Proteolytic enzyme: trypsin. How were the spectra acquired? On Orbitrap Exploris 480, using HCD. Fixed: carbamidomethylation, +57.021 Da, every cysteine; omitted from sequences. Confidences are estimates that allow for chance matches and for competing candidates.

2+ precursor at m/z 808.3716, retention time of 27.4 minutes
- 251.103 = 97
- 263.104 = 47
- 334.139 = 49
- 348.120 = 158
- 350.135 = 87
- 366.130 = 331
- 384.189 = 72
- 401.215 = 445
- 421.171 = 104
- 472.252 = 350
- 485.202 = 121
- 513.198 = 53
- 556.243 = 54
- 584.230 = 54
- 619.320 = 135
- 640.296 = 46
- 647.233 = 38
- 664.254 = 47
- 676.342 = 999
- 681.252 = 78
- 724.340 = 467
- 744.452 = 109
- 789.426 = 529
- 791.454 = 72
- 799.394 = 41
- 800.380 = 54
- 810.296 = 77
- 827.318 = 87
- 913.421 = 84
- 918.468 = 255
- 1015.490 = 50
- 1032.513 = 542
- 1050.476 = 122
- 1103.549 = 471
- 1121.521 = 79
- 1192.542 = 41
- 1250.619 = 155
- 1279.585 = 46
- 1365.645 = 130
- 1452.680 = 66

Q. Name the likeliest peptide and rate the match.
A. YSDFANEIGFAPER
Reliability: very strong, 99%

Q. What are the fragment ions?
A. 251.10 -> b2, 263.10 -> internal DF, 334.14 -> internal DFA, 348.12 -> b3-H2O, 350.14 -> internal SDF, 366.13 -> b3, 384.19 -> y3-NH3, 401.22 -> y3, 421.17 -> internal SDFA, 472.25 -> y4, 485.20 -> a4, 513.20 -> b4, 556.24 -> a5, 584.23 -> b5, 619.32 -> y5, 676.34 -> y6, 681.25 -> b6-NH3, 789.43 -> y7, 810.30 -> b7-NH3, 827.32 -> b7, 918.47 -> y8, 1015.49 -> y9-NH3, 1032.51 -> y9, 1103.55 -> y10, 1250.62 -> y11, 1365.65 -> y12, 1452.68 -> y13

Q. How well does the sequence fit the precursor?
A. Theory gives m/z 808.3730; the error is then -1.7 ppm.